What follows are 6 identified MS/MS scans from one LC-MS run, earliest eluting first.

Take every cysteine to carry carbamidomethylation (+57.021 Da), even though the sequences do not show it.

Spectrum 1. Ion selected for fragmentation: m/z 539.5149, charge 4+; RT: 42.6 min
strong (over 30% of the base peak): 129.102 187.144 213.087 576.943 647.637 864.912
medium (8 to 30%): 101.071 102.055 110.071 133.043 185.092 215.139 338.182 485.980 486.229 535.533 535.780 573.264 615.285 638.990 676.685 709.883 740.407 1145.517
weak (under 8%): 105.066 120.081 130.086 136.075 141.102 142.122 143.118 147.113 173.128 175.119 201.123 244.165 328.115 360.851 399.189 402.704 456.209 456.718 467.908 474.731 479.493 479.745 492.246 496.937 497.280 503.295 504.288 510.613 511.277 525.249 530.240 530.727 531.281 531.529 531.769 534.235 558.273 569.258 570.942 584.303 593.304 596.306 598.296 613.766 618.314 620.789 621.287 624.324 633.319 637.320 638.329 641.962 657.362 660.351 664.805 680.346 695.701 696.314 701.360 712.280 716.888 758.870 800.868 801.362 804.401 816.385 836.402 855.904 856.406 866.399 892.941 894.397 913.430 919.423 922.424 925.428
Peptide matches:
* TIPDPDDKKPEDWDERAK (high)
Marked peaks: 102.055 imm E, 129.102 y1-H2O, 130.086 y1-NH3, 147.113 y1, 185.092 int. PD-CO, 187.144 a2, 201.123 y2-NH3, 213.087 int. PD, 215.139 b2, 328.115 int. DPD, 402.704 y6^2+, 456.209 int. PDDK, 467.908 y11^3+, 485.980 y16^4+, 486.229 y16^4+ isotope, 503.295 y4, 573.264 y9^2+, 576.943 y14^3+, 584.303 int. PDDKK, 615.285 y15^3+, 618.314 y5, 621.287 b6-H2O, 647.637 y16^3+, 701.360 y11^2+, 758.870 y12^2+, 804.401 y6, 816.385 y13^2+, 855.904 y14-H2O^2+, 856.406 y14-NH3^2+, 864.912 y14^2+, 919.423 y7, 922.424 y15^2+, 1145.517 y9

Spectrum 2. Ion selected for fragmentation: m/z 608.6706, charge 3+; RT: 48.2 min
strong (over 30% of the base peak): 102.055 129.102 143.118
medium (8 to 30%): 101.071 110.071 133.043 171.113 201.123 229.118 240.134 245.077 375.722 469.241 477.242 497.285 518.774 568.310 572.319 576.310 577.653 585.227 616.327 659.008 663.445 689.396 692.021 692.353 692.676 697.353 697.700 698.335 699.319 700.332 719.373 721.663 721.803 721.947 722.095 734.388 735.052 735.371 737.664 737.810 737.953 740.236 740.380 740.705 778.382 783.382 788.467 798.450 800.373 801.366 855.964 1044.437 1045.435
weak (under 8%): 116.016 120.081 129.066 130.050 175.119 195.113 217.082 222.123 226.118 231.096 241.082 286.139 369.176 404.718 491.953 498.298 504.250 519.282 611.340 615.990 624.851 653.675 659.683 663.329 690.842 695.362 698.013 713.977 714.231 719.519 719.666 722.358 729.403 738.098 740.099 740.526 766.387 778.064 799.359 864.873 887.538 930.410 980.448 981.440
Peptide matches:
* IDKSQVHEVVLVGGSTR (high)
Marked peaks: 101.071 imm Q, 102.055 imm E, 110.071 imm H, 175.119 y1, 201.123 a2, 229.118 b2, 404.718 b7^2+, 469.241 b8^2+, 477.242 y5, 518.774 b9^2+, 568.310 b10^2+, 576.310 y6, 624.851 b11^2+, 689.396 y7, 788.467 y8, 798.450 y15^2+, 855.964 y16^2+, 887.538 y9

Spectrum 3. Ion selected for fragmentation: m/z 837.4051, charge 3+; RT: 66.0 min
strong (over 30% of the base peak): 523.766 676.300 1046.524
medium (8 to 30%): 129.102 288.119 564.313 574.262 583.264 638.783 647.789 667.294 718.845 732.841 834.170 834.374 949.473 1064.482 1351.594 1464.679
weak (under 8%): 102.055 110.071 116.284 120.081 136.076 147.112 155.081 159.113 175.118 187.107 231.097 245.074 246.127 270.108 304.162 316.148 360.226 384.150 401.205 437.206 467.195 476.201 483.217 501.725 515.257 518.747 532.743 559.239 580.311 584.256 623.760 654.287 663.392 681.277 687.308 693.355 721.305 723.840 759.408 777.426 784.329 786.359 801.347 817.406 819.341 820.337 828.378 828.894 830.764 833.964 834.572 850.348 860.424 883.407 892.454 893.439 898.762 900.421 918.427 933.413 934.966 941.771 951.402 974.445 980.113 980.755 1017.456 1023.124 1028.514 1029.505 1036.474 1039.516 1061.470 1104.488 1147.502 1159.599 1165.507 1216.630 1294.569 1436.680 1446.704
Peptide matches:
* SVEM[Oxidation]HHEALTEALPGDNVGFNVK (high)
Marked peaks: 102.055 imm E, 110.071 imm H, 120.081 imm F, 129.102 y1-H2O, 147.112 y1, 155.081 int. PG, 159.113 a2, 187.107 b2, 231.097 int. TE, 270.108 int. PGD, 316.148 b3, 360.226 y3, 384.150 int. PGDN, 483.217 int. PGDNV, 515.257 y10-NH3^2+, 523.766 y10^2+, 564.313 y5, 580.311 y11^2+, 667.294 b12-H2O^2+, 676.300 b12^2+, 723.840 b13-H2O^2+, 732.841 b13^2+, 777.426 y7, 892.454 y8, 949.473 y9, 1028.514 y10-H2O, 1029.505 y10-NH3, 1046.524 y10, 1159.599 y11, 1351.594 b12, 1436.680 a13, 1464.679 b13

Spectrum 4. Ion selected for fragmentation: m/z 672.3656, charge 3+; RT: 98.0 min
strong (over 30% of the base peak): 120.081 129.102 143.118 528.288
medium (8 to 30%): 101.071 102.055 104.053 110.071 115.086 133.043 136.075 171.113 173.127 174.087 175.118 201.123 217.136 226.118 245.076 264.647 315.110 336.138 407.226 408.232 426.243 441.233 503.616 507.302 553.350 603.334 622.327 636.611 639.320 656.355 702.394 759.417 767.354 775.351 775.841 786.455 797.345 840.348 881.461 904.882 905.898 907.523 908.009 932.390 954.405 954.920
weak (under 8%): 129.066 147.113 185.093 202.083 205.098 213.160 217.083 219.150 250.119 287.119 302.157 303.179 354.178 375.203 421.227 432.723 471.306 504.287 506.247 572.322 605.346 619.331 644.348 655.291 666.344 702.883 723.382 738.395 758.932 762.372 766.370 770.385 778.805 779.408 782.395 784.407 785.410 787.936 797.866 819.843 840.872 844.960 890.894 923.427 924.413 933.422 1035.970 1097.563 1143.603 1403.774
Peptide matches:
* NSPSIIFIDELDSIAPKR (fairly high)
Marked peaks: 102.055 imm E, 120.081 imm F, 174.087 a2, 175.118 y1, 202.083 b2, 471.306 y4, 605.346 y16^3+, 702.394 y12^2+, 758.932 y13^2+, 759.417 b7, 786.455 y7, 907.523 y16^2+, 1143.603 y10, 1403.774 y12

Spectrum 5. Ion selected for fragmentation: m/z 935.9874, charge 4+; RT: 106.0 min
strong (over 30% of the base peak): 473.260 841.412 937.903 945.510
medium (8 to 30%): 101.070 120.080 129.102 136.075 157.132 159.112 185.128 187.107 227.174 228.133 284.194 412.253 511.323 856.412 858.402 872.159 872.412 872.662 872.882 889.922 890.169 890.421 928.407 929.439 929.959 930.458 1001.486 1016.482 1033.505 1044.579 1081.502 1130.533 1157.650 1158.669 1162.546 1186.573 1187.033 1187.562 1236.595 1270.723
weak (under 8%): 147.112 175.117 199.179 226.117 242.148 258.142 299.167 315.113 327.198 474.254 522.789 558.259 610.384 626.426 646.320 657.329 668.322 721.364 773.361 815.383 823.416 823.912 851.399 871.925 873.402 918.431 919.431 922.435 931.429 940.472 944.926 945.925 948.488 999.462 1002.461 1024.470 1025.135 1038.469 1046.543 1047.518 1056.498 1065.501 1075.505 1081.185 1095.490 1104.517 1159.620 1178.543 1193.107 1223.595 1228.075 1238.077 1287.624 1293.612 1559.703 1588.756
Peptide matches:
* ALVQVVNCNGERVFDGELQEGGVLIVPQNFAVAAK (fairly high)
Marked peaks: 101.070 imm Q, 120.080 imm F, 129.102 y1-H2O, 147.112 y1, 157.132 a2, 185.128 b2, 242.148 int. AVA, 284.194 b3, 412.253 b4, 473.260 y9^2+, 511.323 b5, 522.789 y10^2+, 610.384 b6, 657.329 int. PQNFAV, 945.510 y9, 1044.579 y10, 1056.498 b19-NH3^2+, 1157.650 y11, 1186.573 b22^2+, 1270.723 y12

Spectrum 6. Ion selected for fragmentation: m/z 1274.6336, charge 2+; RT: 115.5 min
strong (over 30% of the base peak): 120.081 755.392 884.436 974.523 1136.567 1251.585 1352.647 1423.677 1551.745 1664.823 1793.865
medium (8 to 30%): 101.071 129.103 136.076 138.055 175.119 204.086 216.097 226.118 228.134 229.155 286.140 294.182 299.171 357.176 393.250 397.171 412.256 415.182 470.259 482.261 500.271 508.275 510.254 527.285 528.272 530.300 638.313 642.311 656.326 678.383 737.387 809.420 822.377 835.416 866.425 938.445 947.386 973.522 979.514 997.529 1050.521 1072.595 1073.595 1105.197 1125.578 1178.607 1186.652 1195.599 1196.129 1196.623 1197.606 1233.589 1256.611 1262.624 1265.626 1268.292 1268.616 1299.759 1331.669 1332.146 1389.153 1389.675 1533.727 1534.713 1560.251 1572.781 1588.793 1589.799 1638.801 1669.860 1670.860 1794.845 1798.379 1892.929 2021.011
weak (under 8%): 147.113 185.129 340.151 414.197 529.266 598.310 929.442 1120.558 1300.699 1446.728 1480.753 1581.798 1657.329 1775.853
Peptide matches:
* ELDGIQVELQATDPTEMGLDVFK (high)
Marked peaks: 101.071 imm Q, 120.081 imm F, 129.103 y1-H2O, 147.113 y1, 228.134 int. QV, 286.140 int. LDG, 294.182 y2, 299.171 int. GIQ, 340.151 b3-H2O, 357.176 int. QVE, 393.250 y3, 397.171 b4-H2O, 414.197 int. DGIQ, 415.182 b4, 470.259 int. IQVE, 500.271 a5, 508.275 y4, 510.254 b5-H2O, 528.272 b5, 638.313 b6-H2O, 656.326 b6, 678.383 y6, 737.387 b7-H2O, 755.392 b7, 809.420 y7, 866.425 b8-H2O, 884.436 b8, 938.445 y17-NH3^2+, 979.514 b9-H2O, 997.529 b9, 1125.578 b10, 1136.567 y10, 1178.607 b11-H2O, 1196.623 b11, 1233.589 y11-H2O, 1251.585 y11, 1265.626 precursor-H2O^2+, 1352.647 y12, 1423.677 y13, 1533.727 y14-H2O, 1534.713 y14-NH3, 1551.745 y14, 1664.823 y15, 1775.853 y16-H2O, 1793.865 y16, 1892.929 y17, 2021.011 y18

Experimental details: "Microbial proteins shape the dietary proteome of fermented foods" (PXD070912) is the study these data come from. Conditions of this sample: material: tempeh; extract: SDS lysate, S-Trap tryptic peptides. The peptides come from proteins digested with trypsin. Fragmentation: HCD; instrument: Orbitrap Exploris 480.